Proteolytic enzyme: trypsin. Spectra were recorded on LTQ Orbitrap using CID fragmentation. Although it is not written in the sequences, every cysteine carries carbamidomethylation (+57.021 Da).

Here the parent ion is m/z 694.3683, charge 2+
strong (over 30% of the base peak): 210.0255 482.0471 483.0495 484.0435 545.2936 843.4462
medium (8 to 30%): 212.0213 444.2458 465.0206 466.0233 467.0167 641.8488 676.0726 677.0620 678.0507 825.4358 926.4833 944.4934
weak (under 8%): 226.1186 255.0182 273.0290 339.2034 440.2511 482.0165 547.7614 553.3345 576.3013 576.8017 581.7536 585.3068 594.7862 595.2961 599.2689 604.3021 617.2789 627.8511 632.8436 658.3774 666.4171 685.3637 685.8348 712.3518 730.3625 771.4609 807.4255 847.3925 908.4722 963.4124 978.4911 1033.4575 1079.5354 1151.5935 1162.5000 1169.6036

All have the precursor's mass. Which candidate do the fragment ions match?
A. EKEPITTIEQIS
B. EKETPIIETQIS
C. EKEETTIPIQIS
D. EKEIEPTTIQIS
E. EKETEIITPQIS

The peptide is EKETEIITPQIS (E). Count of matched b and y ions: 3 for A, 3 for B, 5 for C, 3 for D and 11 for E.

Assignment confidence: secure
Peak annotations:
| m/z | ion |
|---|---|
| 545.2936 | y5 |
| 843.4462 | b7 |
| 944.4934 | b8 |
| 825.4358 | b7-H2O |
| 444.2458 | y4 |
| 641.8488 | b11^2+ |
| 926.4833 | b8-H2O |
| 771.4609 | y7 |
| 632.8436 | b11-H2O^2+ |
| 585.3068 | b10^2+ |
| 658.3774 | y6 |
| 730.3625 | b6 |
| 1169.6036 | b10 |
| 712.3518 | b6-H2O |
| 617.2789 | b5 |
| 440.2511 | int. ITPQ |
| 1151.5935 | b10-H2O |
| 599.2689 | b5-H2O |
| 339.2034 | int. PQI |
| 685.3637 | prec-H2O^2+ |
| 576.8017 | b10-H2O^2+ iso1 |
| 576.3013 | b10-H2O^2+ |